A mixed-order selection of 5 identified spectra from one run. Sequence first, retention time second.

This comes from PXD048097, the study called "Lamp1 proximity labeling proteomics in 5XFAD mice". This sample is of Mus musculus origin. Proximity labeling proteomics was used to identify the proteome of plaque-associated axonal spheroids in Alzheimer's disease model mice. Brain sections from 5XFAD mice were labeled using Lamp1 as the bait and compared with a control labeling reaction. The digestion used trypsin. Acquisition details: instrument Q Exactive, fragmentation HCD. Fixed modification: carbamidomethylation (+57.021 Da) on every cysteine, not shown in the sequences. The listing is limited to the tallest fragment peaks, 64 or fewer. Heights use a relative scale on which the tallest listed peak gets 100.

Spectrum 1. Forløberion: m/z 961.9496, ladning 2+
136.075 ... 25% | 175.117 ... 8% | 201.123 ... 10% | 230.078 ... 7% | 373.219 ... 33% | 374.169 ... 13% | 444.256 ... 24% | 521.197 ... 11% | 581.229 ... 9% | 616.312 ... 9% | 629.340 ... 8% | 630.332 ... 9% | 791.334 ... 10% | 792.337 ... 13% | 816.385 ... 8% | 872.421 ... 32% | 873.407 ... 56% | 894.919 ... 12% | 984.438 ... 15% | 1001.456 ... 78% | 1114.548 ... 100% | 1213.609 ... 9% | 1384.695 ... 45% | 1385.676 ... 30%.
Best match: EVYM[Oxidation]GNVIQGGEGQ[Deamidated]APTR (0.90)
Marked peaks:
imm Y	136.08
y1	175.12
a2	201.12
y3	373.22
b3-18	374.17
y4	444.26
b4-18	521.20
y6	630.33
b7-18	791.33
b7-17	792.34
y8	816.39
y9	873.41
y10-17	984.44
y10	1001.46
y11	1114.55
y12	1213.61
y14	1384.70
RT: 70.8 min

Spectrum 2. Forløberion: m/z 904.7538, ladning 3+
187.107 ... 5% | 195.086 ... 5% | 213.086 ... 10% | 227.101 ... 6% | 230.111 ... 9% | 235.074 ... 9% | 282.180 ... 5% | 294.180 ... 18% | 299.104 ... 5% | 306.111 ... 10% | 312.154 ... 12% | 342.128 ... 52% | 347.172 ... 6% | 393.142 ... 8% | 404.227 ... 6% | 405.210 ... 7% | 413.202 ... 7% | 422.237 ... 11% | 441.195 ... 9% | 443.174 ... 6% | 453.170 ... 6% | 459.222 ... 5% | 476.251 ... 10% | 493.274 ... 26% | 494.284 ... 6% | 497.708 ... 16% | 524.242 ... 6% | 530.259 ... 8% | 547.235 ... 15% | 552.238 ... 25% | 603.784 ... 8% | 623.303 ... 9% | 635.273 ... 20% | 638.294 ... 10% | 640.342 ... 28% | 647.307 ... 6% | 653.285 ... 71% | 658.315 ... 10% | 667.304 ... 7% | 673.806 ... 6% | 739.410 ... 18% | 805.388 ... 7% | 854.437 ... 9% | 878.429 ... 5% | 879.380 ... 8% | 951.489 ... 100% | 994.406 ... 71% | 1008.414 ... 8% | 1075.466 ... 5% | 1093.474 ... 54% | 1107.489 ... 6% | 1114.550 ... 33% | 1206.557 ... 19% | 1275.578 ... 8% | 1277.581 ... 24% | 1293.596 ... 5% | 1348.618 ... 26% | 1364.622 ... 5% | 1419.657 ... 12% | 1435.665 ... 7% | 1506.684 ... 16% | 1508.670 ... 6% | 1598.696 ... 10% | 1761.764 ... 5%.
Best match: HGEEVTPEDVLSAAM[Dioxidation]YPDVFAQFK (0.90)
Marked peaks:
b2	195.09
PD internal	213.09
PE internal	227.10
SAA internal	230.11
AM[Dioxidation] internal	235.07
y2	294.18
AAM[Dioxidation] internal	306.11
PDV internal	312.15
PED internal	342.13
FAQ internal	347.17
SAAM[Dioxidation] internal	393.14
y3-18	404.23
y3-17	405.21
y3	422.24
PEDV internal	441.20
TPED internal	443.17
b4	453.17
PDVF internal	459.22
y8^2+	476.25
y4	493.27
b9^2+	497.71
a5	524.24
PDVFA internal	530.26
b10^2+	547.24
b5	552.24
b11^2+	603.78
b6-18	635.27
b12-18^2+	638.29
y5	640.34
b6	653.29
PDVFAQ internal	658.32
b13-18^2+	673.81
y6	739.41
y7	854.44
b8	879.38
y8	951.49
b9	994.41
b10-18	1075.47
b10	1093.47
y9	1114.55
b11	1206.56
b12-18	1275.58
y10	1277.58
b12	1293.60
y11	1348.62
b13	1364.62
y12	1419.66
b14	1435.67
y13	1506.68
b15	1598.70
b16	1761.76
RT: 159.3 min

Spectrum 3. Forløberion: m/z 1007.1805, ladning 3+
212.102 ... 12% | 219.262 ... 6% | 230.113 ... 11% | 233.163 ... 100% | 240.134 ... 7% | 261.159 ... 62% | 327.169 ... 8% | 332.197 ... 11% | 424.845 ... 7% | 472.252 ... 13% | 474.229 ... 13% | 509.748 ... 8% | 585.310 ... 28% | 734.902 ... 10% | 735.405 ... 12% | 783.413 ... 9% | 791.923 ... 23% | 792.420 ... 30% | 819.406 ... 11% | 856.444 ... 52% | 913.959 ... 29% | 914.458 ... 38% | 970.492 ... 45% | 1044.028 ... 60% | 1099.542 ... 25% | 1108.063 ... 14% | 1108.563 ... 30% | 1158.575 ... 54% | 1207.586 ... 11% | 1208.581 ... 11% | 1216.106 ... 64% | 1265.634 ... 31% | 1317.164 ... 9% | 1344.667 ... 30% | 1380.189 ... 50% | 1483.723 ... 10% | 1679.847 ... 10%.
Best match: FLAGTVDTQFIDENPELFQLRPAQNR (0.99)
Marked peaks:
NP internal	212.10
TQ internal	230.11
a2	233.16
b2	261.16
b3	332.20
b5-18	472.25
y5	585.31
y12^2+	734.90
y12^2+ isotope	735.41
y13-17^2+	783.41
y13^2+	791.92
y13^2+ isotope	792.42
y14^2+	856.44
y15^2+	913.96
y15^2+ isotope	914.46
y16^2+	970.49
y17^2+	1044.03
y18-17^2+	1099.54
y18^2+	1108.06
y18^2+ isotope	1108.56
y20-17^2+	1207.59
y20^2+	1216.11
y21^2+	1265.63
y23^2+	1344.67
y24^2+	1380.19
RT: 152.6 min

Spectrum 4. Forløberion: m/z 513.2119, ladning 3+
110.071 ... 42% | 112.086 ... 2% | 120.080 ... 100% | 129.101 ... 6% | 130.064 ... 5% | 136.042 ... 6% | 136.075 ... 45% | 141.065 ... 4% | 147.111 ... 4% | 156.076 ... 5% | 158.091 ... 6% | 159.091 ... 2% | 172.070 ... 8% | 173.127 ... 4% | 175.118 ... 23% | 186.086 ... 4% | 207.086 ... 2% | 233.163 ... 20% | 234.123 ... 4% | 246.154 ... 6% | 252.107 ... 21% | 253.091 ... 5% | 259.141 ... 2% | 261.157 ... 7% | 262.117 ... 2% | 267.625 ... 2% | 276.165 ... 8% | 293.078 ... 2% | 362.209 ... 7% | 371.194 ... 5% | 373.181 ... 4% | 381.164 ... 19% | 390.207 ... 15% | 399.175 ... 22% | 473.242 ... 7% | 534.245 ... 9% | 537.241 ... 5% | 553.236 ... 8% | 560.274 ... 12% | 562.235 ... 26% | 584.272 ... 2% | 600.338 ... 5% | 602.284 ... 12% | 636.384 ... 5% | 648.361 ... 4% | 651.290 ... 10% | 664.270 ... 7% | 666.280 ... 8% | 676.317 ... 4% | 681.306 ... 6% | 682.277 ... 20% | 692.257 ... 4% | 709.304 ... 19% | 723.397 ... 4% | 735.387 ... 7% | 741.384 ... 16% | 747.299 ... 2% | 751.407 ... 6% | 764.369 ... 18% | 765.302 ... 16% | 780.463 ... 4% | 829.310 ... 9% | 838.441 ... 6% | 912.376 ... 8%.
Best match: HNFYFM[Oxidation]EM[Dioxidation]NTR (0.90)
Marked peaks:
imm H	110.07
imm R-17	112.09
imm F	120.08
imm Y	136.08
y1-17	158.09
y1	175.12
NF-28 internal	234.12
b2	252.11
y2-17	259.14
NF internal	262.12
y2	276.17
EM[Dioxidation] internal	293.08
y3-17	373.18
b3-18	381.16
y3	390.21
b3	399.18
a4	534.25
y4	553.24
b4	562.24
y5-18	664.27
a5	681.31
y5	682.28
b5	709.30
y6	829.31
y7-64	912.38
RT: 70.4 min

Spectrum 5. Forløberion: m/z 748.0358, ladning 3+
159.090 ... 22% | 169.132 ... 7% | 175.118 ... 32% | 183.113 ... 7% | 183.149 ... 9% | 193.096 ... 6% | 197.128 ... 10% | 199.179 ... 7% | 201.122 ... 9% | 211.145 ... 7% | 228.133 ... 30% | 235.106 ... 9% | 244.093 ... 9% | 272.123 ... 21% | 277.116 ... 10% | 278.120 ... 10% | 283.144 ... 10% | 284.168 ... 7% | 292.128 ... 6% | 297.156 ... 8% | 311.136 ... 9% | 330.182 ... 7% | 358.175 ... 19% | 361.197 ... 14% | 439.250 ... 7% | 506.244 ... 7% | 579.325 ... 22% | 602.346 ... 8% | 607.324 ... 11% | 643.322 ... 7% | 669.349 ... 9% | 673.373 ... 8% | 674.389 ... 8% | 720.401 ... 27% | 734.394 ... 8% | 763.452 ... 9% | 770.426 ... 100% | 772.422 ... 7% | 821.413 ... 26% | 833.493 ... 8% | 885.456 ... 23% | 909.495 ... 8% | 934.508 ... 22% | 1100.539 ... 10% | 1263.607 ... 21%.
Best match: AAEVGLAGYFYSQDPAQIWR (0.99)
Marked peaks:
imm W	159.09
y1	175.12
QD internal	244.09
b3	272.12
YF-28 internal	283.14
AGY internal	292.13
PAQ internal	297.16
YF internal	311.14
y2	361.20
y4	602.35
b8	669.35
y5	673.37
y6	770.43
y7	885.46
y9	1100.54
y10	1263.61
RT: 156.6 min